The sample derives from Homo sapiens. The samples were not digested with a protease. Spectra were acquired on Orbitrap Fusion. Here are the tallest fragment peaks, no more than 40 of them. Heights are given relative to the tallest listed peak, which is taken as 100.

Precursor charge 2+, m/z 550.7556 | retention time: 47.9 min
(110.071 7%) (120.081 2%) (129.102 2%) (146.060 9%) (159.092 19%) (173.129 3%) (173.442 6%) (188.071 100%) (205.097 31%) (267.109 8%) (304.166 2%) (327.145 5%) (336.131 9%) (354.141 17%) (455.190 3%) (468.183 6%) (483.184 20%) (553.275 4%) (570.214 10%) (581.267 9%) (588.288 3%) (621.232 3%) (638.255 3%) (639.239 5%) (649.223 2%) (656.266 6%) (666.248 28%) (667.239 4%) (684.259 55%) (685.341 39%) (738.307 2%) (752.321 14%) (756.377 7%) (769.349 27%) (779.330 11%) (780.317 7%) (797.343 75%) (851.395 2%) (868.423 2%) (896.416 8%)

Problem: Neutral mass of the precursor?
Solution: 1099.497 Da, which is the difference m/z − 1.00728 multiplied by 2.

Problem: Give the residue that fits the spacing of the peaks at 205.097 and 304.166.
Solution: Gap: 99.069 | Match: valine (V) | Residue mass: 99.068

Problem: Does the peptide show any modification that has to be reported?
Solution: No, there is none to report.

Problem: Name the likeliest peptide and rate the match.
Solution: SEHESNLVW, near certain

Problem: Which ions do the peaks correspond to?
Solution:
797.343	b7
684.259	b6
205.097	y1
666.248	b6-H2O
769.349	a7
483.184	b4
159.092	imm. W
354.141	b3
779.330	b7-H2O
570.214	b5
336.131	b3-H2O
896.416	b8
267.109	EH internal
780.317	b7-NH3
110.071	imm. H
468.183	HESN internal
656.266	a6
667.239	b6-NH3
455.190	a4
304.166	y2

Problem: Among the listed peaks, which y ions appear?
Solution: y1 and y2.

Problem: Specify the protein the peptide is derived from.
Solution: Zinc finger protein 397 (ZNF397, Q8NF99), residues 216 to 224.